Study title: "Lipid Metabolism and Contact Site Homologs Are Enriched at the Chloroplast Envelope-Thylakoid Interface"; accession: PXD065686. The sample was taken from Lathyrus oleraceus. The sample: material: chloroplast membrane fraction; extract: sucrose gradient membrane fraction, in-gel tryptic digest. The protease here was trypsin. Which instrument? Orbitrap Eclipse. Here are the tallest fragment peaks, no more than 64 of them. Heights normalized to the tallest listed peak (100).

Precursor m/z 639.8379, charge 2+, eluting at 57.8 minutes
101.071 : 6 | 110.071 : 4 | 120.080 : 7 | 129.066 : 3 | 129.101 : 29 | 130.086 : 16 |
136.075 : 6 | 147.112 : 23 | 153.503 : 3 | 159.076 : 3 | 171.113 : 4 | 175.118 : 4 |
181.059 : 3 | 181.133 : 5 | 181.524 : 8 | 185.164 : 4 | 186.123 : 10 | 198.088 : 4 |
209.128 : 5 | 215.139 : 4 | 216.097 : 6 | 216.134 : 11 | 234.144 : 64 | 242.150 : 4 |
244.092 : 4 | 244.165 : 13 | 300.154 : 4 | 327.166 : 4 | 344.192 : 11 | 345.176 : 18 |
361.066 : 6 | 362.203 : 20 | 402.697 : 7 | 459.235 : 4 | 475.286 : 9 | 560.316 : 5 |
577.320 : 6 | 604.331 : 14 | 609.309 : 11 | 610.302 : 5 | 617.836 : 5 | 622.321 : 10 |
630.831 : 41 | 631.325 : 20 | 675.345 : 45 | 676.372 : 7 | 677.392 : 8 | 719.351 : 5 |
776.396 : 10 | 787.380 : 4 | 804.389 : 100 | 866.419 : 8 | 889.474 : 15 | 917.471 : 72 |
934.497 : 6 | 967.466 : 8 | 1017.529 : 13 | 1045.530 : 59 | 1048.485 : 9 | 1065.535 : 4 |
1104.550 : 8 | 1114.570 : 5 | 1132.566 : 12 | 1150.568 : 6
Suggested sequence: unidentified